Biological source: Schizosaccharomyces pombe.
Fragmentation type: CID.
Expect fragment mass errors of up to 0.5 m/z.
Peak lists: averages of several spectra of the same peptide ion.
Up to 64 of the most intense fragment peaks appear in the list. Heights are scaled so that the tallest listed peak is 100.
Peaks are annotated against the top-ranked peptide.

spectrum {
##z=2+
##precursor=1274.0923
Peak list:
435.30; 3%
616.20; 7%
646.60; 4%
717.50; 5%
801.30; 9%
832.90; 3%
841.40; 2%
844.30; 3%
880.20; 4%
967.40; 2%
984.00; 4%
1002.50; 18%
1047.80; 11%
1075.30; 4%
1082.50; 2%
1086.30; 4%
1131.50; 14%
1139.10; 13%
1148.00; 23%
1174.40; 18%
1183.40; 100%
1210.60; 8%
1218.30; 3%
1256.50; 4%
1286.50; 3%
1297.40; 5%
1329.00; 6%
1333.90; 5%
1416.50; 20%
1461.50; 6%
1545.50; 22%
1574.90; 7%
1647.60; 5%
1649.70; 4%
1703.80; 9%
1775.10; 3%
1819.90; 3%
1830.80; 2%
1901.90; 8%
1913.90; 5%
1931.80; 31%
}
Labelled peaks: 616.20 y5; 844.30 y7; 1086.30 y9; 1416.50 y12; 1545.50 y13; 1830.80 y16; 1901.90 y17; 717.50 b7; 1002.50 b10; 1131.50 b11; 1461.50 b14; 1574.90 b15; 1703.80 b16; 1931.80 b18; 435.30 y4-18; 1913.90 b18-18
Best hit: QFSGLIADGIESDQLEDIYAEAY (prob. 98%)
Formula: C113H167N25O42
Calculated monoisotopic mass: 2546.1700 Da
Backbone bonds with an ion: 8 of 22